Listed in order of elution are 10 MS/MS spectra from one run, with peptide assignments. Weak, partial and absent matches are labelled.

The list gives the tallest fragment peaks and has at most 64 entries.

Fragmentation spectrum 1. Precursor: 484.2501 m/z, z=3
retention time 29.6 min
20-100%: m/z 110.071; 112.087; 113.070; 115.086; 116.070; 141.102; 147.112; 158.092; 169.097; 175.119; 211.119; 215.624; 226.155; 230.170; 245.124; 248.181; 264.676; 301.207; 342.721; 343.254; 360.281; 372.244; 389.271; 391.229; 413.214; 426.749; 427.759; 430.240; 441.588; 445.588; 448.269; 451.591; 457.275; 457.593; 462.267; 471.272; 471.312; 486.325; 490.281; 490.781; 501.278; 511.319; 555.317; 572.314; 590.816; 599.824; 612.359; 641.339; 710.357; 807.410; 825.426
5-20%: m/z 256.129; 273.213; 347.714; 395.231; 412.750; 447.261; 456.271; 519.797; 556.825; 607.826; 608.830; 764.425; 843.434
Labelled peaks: Imm-R-NH3 112.087, y1-NH3+ 158.092, y1+ 175.119, y4++ 215.624, tag ion 230.170, y2-NH3+ 245.124, int(PAS) 256.129, b3++ 264.676, a1+ 273.213, b1+ 301.207, b5-H2O++ 347.714, b2+ 372.244, b6-H3PO4++ 391.229, y4-NH3+ 413.214, b7-H3PO4++ 426.749, y4+ 430.240, p-H3PO4+++ 451.591, b8-H3PO4++ 462.267, y5+ 501.278, b3-NH3+ 511.319, y6+ 572.314, y7-H3PO4+ 641.339, y9-H3PO4+ 825.426
Peptide call: [TMT6plex]-AARPSS[Phospho]AAPASR
How sure: moderate
Runners-up: [TMT6plex]-AARPS[Phospho]SAAPASR [very weak]

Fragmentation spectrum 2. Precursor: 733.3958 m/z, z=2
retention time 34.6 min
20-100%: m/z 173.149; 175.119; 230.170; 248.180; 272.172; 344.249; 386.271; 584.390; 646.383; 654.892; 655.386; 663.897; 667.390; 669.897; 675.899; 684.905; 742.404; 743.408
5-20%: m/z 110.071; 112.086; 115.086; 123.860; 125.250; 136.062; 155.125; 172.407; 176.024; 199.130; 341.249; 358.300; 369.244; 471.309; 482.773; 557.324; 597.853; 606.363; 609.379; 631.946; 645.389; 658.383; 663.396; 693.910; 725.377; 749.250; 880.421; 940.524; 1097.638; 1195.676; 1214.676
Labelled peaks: no ion series assigned
Peptide call: unassigned

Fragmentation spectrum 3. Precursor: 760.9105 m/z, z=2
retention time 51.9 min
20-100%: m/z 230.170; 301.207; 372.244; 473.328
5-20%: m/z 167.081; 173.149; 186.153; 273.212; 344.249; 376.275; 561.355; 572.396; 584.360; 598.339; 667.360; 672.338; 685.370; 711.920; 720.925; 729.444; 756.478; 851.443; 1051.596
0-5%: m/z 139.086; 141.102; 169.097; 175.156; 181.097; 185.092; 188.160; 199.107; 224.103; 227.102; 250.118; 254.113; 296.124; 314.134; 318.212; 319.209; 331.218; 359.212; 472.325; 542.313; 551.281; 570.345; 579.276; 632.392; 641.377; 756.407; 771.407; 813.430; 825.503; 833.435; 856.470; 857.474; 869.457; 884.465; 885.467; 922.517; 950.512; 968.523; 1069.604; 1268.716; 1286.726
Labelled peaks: no ion series assigned
Peptide call: unknown

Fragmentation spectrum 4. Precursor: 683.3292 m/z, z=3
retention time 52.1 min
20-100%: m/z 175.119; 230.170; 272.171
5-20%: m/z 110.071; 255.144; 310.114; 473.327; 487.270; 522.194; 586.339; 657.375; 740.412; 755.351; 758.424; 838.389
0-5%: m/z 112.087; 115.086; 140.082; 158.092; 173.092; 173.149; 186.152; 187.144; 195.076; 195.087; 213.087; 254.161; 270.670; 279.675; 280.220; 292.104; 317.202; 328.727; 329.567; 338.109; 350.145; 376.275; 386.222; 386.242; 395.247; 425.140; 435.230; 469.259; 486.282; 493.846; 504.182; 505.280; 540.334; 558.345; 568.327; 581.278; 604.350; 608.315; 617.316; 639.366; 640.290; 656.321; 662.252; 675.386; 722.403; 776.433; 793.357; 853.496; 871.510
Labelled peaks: Imm-H 110.071, Imm-R-NH3 112.087, y1-NH3+ 158.092, int(AT) 173.092, y1+ 175.119, int(HG) 195.087, int(PD) 213.087, tag ion 230.170, y2-H2O+ 254.161, y2-NH3+ 255.144, y2+ 272.171, int(DHG) 310.114, b1+ 317.202, int(PDH) 350.145, b2-H2O+ 386.222, int(DHGD) 425.140, b3-H2O+ 487.270, b3+ 505.280, int(PDHGD) 522.194, y5+ 581.278, b4-H2O+ 586.339, b4+ 604.350, b5-H2O+ 657.375, b5+ 675.386, b6-H2O+ 758.424, b6+ 776.433, y7+ 793.357, b7-H2O+ 871.510
Peptide call: [TMT6plex]-SSTVATLQGT[Phospho]PDHGDPR
How sure: strong
Runners-up: [TMT6plex]-SS[Phospho]TVATLQGTPDHGDPR [very weak]

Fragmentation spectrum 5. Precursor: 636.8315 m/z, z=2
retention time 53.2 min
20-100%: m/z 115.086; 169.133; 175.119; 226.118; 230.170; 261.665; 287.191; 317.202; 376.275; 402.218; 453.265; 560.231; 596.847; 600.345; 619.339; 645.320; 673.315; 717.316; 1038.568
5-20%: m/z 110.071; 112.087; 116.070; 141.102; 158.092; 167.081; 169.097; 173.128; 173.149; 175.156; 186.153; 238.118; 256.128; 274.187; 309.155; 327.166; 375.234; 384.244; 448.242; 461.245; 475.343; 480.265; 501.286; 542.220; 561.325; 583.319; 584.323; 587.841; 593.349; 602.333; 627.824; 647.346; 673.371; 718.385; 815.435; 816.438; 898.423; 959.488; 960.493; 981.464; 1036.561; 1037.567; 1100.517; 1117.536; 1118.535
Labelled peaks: Imm-R-NH3 112.087, y1-NH3+ 158.092, y1+ 175.119, tag ion 230.170, y2+ 274.187, int(PQT-H2O) 309.155, b1+ 317.202, int(PQT) 327.166, y3+ 375.234, b2-H2O+ 542.220, b2+ 560.231, y5-NH3+ 583.319, p-H3PO4++ 587.841, y5+ 600.345, p-H2O++ 627.824, a3+ 645.320, b3+ 673.315, b5+ 898.423, b6-H2O+ 981.464
Peptide call: [TMT6plex]-SY[Phospho]LPQTVR
How sure: very strong

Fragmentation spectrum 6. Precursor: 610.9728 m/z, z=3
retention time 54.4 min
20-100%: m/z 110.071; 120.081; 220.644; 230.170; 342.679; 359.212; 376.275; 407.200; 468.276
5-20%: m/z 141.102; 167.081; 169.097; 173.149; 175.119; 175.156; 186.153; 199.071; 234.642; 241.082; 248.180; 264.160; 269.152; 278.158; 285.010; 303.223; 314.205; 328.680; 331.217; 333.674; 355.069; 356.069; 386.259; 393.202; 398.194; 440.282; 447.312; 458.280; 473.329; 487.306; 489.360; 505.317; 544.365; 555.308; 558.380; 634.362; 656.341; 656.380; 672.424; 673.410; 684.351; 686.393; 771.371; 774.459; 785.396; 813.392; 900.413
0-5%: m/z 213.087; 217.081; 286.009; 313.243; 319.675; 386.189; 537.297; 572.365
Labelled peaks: Imm-H 110.071, Imm-F 120.081, int(SE-H2O) 199.071, int(SE) 217.081, tag ion 230.170, b2++ 234.642, b3-H2O++ 269.152, b3++ 278.158, a1+ 303.223, y3-H2O++ 319.675, y3++ 328.680, b1+ 331.217, b4-H2O++ 333.674, b4++ 342.679, y1+ 376.275, b5-H2O++ 398.194, b5++ 407.200, a2+ 440.282, b2+ 468.276, y2+ 489.360, b3-H2O+ 537.297, b3+ 555.308, y3-H3PO4+ 558.380, y4-H3PO4+ 672.424, b4+ 684.351, a5+ 785.396, b5+ 813.392
Peptide call: [TMT6plex]-THSEEFTNS[Phospho]LK[TMT6plex]
How sure: strong
Runners-up: [TMT6plex]-THSEEFT[Phospho]NSLK[TMT6plex] [very weak]

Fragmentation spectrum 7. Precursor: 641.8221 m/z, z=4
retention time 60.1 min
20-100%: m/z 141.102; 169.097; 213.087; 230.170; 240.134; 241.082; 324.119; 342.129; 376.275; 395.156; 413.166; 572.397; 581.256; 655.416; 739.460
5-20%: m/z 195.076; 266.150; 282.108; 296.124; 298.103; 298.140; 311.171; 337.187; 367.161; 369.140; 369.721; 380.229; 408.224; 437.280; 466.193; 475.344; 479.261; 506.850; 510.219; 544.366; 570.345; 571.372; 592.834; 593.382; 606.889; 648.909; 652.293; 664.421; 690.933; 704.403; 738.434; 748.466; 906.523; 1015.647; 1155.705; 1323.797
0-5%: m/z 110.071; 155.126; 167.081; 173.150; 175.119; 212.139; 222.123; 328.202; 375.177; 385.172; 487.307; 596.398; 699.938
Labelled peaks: tag ion 230.170, int(APA) 240.134, b2-H3PO4+ 241.082, int(PAP) 266.150, int(PAE) 298.140, int(APAA) 311.171, int(PAAP) 337.187, b3-H3PO4+ 342.129, y1+ 376.275, int(PAAPA) 408.224, b4-H3PO4+ 413.166, y2+ 475.344, int(PAAPAA) 479.261, y5-H3PO4++ 506.850, b5-H3PO4+ 510.219, y6-H3PO4++ 571.372, y3+ 572.397, b6-H3PO4+ 581.256, y7-H3PO4++ 606.889, b7-H3PO4+ 652.293, y8-H3PO4++ 655.416, y9-H3PO4++ 690.933, y8++ 704.403, y10-H3PO4++ 739.460
Peptide call: [Acetyl]-S[Phospho]ETAPAAPAAPAPAEK[TMT6plex]T[Phospho]PVK[TMT6plex]
How sure: moderate
Runners-up: [Acetyl]-SET[Phospho]APAAPAAPAPAEK[TMT6plex]T[Phospho]PVK[TMT6plex] [very weak]

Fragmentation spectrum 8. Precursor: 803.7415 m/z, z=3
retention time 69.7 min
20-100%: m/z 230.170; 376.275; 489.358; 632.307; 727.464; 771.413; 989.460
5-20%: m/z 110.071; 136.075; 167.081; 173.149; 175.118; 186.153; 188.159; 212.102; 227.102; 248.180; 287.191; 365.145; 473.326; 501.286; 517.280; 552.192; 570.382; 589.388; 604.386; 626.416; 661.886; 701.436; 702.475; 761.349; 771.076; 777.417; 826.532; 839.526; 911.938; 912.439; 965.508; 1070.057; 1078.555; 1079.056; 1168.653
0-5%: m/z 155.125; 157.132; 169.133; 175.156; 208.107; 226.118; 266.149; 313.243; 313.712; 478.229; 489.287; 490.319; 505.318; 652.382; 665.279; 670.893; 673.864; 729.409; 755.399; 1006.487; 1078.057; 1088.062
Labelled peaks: Imm-Y 136.075, tag ion 230.170, b1+ 287.191, y1+ 376.275, a3+ 489.287, y2+ 489.358, b3+ 517.280, y3+ 604.386, b4+ 632.307, y7-H3PO4++ 661.886, b8++ 673.864, b9++ 755.399, b5+ 761.349, p-H3PO4+++ 771.076, b12-H3PO4++ 911.938, b12-H3PO4++ iso1 912.439, y6-H3PO4+ 965.508, b7+ 989.460
Peptide call: [TMT6plex]-GTEDELDK[TMT6plex]YS[Phospho]EDLK[TMT6plex]
How sure: very strong

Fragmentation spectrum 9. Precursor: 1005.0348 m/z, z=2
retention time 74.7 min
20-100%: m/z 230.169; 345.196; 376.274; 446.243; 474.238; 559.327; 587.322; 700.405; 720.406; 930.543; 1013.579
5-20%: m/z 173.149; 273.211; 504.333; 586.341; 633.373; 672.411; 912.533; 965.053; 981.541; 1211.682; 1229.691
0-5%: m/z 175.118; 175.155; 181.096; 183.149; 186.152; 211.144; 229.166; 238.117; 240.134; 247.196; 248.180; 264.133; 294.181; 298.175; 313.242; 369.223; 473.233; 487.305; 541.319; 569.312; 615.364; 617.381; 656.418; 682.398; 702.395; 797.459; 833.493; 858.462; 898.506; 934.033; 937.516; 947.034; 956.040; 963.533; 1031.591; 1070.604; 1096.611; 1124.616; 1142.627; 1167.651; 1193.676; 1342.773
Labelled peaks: int(LP-CO) 183.149, int(LP) 211.144, tag ion 230.169, int(PIS) 298.175, b1+ 345.196, y1+ 376.274, a2+ 446.243, b2+ 474.238, y2-NH3+ 487.305, y2+ 504.333, a3+ 559.327, b3-H2O+ 569.312, b3+ 587.322, y3-H2O+ 615.364, y3+ 633.373, a4+ 672.411, b4-H2O+ 682.398, b4+ 700.405, y4-H2O+ 702.395, y4+ 720.406, b5+ 797.459, y5+ 833.493, b6+ 898.506, y6-H2O+ 912.533, y6+ 930.543, p-H3PO4++ 956.040, b7-H3PO4+ 981.541, y7-H3PO4+ 1013.579, y9-H3PO4+ 1211.682
Peptide call: [TMT6plex]-DEILPTT[Phospho]PISEQK[TMT6plex]
How sure: strong

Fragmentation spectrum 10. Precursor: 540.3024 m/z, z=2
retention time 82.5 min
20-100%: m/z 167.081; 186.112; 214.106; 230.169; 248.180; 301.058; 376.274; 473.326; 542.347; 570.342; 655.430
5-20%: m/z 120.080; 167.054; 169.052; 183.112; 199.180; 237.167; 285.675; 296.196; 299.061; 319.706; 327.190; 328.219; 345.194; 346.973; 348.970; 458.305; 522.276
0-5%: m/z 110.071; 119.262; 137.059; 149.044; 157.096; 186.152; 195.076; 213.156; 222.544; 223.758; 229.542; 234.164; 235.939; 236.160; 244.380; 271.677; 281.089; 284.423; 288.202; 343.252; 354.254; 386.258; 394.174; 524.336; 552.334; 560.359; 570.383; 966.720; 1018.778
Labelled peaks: no ion series assigned
Peptide call: none found

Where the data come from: Organism of origin: Homo sapiens. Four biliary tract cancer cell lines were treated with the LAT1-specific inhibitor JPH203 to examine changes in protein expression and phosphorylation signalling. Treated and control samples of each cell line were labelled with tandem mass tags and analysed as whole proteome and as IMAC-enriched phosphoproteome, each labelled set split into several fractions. Sample details: strain: HuCCT1; material: biliary tract cancer cells; extract: IMAC phosphopeptide enrichment. Cleavage enzyme: trypsin. Acquired on Q Exactive.